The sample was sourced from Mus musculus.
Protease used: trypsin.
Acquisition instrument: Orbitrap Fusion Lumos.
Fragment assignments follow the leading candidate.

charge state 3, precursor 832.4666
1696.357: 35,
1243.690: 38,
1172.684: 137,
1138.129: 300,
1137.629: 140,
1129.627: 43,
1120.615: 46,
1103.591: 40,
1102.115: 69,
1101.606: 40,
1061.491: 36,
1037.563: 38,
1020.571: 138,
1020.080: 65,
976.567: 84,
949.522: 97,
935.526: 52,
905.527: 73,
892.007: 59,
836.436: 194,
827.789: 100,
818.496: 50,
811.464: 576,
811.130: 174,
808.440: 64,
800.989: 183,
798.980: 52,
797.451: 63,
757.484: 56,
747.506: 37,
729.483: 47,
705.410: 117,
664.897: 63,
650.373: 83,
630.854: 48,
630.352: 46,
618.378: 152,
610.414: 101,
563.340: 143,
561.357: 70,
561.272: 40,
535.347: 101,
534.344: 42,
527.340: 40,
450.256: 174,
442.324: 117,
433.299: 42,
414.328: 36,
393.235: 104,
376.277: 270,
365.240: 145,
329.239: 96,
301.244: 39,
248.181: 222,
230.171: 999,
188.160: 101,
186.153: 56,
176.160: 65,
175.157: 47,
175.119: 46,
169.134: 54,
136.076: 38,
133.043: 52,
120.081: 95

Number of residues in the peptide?
Residues: 20.

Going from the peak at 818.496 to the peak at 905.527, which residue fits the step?
A difference of 87.031 is observed; it matches serine (S), residue mass 87.032.

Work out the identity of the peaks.
immonium Y (136.076), tag ion (230.171), a1 (365.240), y1 (376.277), b1 (393.235), b2 (450.256), a3 (535.347), y3 (561.357), b3 (563.340), y4 (618.378), b4 (650.373), y11(2+) (664.897), y5 (705.410), a6 (808.440), precursor-64(3+) (811.130), y6 (818.496), b6 (836.436), y7 (905.527), b7 (949.522), y8 (976.567), b9-64 (1103.591), y10 (1172.684)

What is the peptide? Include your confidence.
1. (+229.16)-YGISGELAM(+15.99)RPVASLSGGQK(+229.16) [firm]

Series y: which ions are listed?
y1, y3, y4, y5, y6, y7, y8, y10 and y11.

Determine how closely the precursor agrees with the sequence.
+6.4 ppm, based on a calculated m/z of 832.4613.

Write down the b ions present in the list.
b1, b2, b3, b4, b6 and b7.